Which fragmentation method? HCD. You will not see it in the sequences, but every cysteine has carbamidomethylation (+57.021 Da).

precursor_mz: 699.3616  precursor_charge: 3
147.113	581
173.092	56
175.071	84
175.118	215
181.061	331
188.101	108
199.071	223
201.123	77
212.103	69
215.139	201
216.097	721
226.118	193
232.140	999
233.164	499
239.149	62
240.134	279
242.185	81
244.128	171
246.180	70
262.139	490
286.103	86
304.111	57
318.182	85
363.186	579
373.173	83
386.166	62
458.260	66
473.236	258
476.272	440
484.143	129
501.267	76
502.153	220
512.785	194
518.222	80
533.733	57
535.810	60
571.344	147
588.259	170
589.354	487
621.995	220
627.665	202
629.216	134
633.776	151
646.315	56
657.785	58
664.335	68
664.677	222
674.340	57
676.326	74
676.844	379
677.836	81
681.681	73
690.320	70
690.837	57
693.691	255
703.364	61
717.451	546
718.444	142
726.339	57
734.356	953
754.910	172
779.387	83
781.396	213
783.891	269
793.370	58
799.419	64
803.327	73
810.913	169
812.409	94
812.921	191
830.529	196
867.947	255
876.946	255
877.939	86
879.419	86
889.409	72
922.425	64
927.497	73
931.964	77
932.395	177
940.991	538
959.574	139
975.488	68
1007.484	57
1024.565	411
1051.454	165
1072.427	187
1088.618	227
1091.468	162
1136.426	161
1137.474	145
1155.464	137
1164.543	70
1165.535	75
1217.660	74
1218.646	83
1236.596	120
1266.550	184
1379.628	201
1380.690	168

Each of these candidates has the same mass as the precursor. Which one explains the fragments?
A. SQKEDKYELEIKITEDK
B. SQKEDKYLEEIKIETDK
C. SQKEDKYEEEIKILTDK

It's C: SQKEDKYEEEIKILTDK.

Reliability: 99%
Peaks accounted for: b2 at 216.097 | y1 at 147.113 | y3 at 363.186 | y6 at 717.451 | y15(2+) at 940.991 | y2 at 262.139 | y5 at 589.354 | y4 at 476.272 | b4 at 473.236 | y14(2+) at 876.946 | p-17(3+) at 693.691 | y14-18(2+) at 867.947 | y9 at 1088.618 | b2-17 at 199.071 | y15(3+) at 627.665 | b11 at 1379.628 | LT internal at 215.139 | y7 at 830.529 | b10 at 1266.550 | y12(2+) at 754.910 | y2-18 at 244.128 | b5 at 588.259 | b13(2+) at 810.913 | b10(2+) at 633.776 | y5-18 at 571.344 | y8 at 959.574 | a2 at 188.101 | b7 at 879.419 | KED internal at 373.173 | IK internal at 242.185 | KEDK internal at 501.267 | y10 at 1217.660 | b11(2+) at 690.320 | b16(2+) at 975.488 | y4-18 at 458.260 | y9-18(2+) at 535.810 | y3-18(2+) at 173.092